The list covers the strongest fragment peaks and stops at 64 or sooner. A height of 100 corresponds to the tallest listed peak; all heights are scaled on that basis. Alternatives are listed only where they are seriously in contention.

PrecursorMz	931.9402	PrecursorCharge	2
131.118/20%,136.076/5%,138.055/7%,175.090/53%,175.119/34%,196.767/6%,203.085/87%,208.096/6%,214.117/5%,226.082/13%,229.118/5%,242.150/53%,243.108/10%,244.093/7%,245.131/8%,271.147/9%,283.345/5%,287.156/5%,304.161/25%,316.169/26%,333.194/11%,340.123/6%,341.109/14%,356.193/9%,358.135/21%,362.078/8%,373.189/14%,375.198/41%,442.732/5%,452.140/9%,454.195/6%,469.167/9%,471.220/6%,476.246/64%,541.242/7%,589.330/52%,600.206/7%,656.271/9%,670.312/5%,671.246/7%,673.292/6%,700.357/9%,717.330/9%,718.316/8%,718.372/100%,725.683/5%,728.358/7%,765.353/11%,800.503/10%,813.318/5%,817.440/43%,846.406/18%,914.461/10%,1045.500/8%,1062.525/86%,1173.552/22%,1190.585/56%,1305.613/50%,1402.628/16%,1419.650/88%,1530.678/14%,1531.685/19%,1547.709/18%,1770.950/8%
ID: AMLQNDQMNVELTAER
Estimated confidence: firm, 99%
Error: -0.2 ppm
Intensity explained: 83%
Backbone bonds with an ion: 13 of 15
From protein: Myosin-9 (LOC127357124, A0A8C4IEE6)
Taxon: Dicentrarchus labrax
Neutral mass: 1861.866 Da
Order not shown by the fragments: A1-M2, M8-N9
Identified fragments:
mz,ion
175.090,a2
175.119,y1
203.085,b2
214.117,NV internal
229.118,VE internal
242.150,LQ internal
243.108,QN internal
244.093,DQ internal
245.131,ML internal
304.161,y2
316.169,b3
356.193,LQN internal
358.135,QND internal
373.189,MLQ internal
375.198,y3
471.220,LQND internal
476.246,y4
541.242,b5-NH3
589.330,y5
656.271,b6-NH3
673.292,b6
700.357,y6-H2O
718.372,y6
765.353,y13-H2O^2+
817.440,y7
914.461,y8-NH3
1045.500,y9-NH3
1062.525,y9
1173.552,y10-NH3
1190.585,y10
1305.613,y11
1402.628,y12-NH3
1419.650,y12
1530.678,y13-NH3
1531.685,y13-NH3 isotope
1547.709,y13

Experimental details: Sample from Dicentrarchus labrax. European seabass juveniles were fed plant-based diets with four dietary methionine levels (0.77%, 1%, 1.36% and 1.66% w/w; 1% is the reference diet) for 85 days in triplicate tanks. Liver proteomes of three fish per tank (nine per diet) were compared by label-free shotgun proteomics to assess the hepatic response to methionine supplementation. Recorded for this sample: material: liver; time: 85 days of feeding. Proteolytic enzyme: trypsin. What were the spectra measured on? Q Exactive.